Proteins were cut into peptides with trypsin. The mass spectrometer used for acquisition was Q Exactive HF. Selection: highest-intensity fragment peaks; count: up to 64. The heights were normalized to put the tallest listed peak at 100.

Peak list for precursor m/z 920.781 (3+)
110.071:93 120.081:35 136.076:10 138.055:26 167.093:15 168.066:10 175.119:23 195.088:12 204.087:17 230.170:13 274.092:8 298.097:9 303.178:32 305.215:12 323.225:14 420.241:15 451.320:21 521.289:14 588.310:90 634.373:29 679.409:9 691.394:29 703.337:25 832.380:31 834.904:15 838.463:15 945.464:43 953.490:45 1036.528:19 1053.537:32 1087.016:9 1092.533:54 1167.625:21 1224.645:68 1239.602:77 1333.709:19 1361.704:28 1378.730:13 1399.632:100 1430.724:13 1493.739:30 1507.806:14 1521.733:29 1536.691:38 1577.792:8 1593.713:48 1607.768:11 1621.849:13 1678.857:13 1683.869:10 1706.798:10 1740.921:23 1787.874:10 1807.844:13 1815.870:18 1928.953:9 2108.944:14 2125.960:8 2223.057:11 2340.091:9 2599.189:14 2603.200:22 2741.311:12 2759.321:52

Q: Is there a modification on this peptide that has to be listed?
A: Yes, a TMTpro tag on the N-terminus and carbamidomethylation on C11.

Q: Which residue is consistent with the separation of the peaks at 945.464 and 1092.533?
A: Here the gap is 147.069, a match for phenylalanine (F) with its residue mass of 147.068.

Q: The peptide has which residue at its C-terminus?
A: Arginine (R).

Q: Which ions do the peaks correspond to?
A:
* 110.071 = imm. H
* 120.081 = imm. F
* 167.093 = int GH-28
* 175.119 = y1
* 195.088 = int GH
* 298.097 = int HC(cam)
* 303.178 = y2
* 305.215 = cleaved tag
* 420.241 = b1
* 521.289 = b2
* 588.310 = y5
* 634.373 = b3
* 691.394 = b4
* 703.337 = y6
* 832.380 = y7
* 834.904 = b12^2+
* 838.463 = b5
* 945.464 = y8
* 953.490 = b6
* 1036.528 = b7-18
* 1087.016 = b16^2+
* 1092.533 = y9
* 1167.625 = b8
* 1224.645 = b9
* 1239.602 = y10
* 1333.709 = a10
* 1361.704 = b10
* 1399.632 = y11
* 1493.739 = a11
* 1521.733 = b11
* 1536.691 = y12
* 1593.713 = y13
* 1706.798 = y14
* 1787.874 = a13
* 1807.844 = y15
* 1815.870 = b13
* 1928.953 = b14
* 2108.944 = y18-18

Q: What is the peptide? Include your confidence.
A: (tmtpro)-DTIGFDTLGHC(cam)FFLEDGVEQR
Estimated probability: 99%

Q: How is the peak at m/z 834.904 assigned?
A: The ion observed at m/z 834.904 is b12^2+. It represents the first 12 residues (DTIGFDTLGHCF), charge 2+.

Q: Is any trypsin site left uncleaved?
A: Count: 0.

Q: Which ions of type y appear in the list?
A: y1, y2, y5, y6, y7, y8, y9, y10, y11, y12, y13, y14 and y15.

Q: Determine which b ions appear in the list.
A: b1, b2, b3, b4, b5, b6, b8, b9, b10, b11, b12, b13, b14 and b16.